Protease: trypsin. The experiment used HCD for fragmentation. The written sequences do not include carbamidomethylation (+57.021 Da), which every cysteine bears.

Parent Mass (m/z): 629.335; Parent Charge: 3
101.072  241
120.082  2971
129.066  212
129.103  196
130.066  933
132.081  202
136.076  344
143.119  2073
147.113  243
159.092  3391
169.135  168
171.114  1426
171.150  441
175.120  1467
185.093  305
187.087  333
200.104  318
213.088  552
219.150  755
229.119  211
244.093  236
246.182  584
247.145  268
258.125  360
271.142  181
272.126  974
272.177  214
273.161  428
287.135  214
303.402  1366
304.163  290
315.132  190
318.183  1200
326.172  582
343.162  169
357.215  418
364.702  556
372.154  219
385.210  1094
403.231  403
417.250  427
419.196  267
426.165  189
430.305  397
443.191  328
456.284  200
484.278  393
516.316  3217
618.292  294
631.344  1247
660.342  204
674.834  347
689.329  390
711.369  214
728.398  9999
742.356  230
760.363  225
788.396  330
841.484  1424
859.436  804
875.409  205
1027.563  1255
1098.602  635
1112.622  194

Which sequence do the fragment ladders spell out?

With m/z 629.335 and charge 3+, the precursor has a neutral mass of 1884.983 Da.

Starting from water plus a proton (19.018), the y series reads from the C-terminus:
y1 175.120: +156.102 = R
y2 304.163: +129.043 = E
y3 403.231: +99.068 = V
y4 516.316: +113.085 = L/I
y5 631.344: +115.028 = D
y6 728.398: +97.054 = P
y7 841.484: +113.086 = L/I
y8 1027.563: +186.079 = W
y9 1098.602: +71.039 = A
From the end of the y ladder to the whole peptide (MH+): 787.39 = a gap (residues unknown)

From a start of one proton (1.007), the b ions read from the N-terminal end:
b2 171.114: +170.107 = maybe A + V, or G + L/I; order not shown
b3 318.183: +147.069 = F
b4 417.250: +99.067 = V
b? 660.342: +243.092 = maybe D + Q, or E + N, or G + W; order not shown
b? 788.396: +128.054 = Q
b? 859.436: +71.040 = A

Putting the steps together: (170.107 Da)FV(243.092 Da)QAWLPDLVER. This is not a full sequence. L = Leu or Ile.

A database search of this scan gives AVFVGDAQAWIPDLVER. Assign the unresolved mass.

170.107: AV, 170.106 by calculation
243.092: GDA, 243.086 by calculation
Peptide mass: 1884.973 Da (calculated).

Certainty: 0.99
Ions assigned: {"y6": 728.40, "imm. W": 159.09, "y4": 516.32, "imm. F": 120.08, "a2": 143.12, "y1": 175.12, "b2": 171.11, "y7": 841.48, "y8": 1027.56, "y5": 631.34, "b3": 318.18, "internal-VGD": 272.13, "b9": 859.44, "internal-VF-CO": 219.15, "y9": 1098.60, "internal-IPD": 326.17, "y6^2": 364.70, "internal-PD": 213.09, "b4": 417.25, "y3": 403.23, "internal-AW": 258.13, "b8": 788.40, "internal-AQ": 200.10, "internal-PD-CO": 185.09, "y2": 304.16, "internal-VF": 247.15, "internal-FVGD": 419.20, "imm. Q": 101.07, "internal-GDA": 244.09, "internal-GDAQ": 372.15, "y6-NH3": 711.37, "y2-NH3": 287.14, "internal-DL": 229.12, "b7": 660.34, "internal-DAQ": 315.13, "internal-AQA": 271.14, "internal-VGDA": 343.16}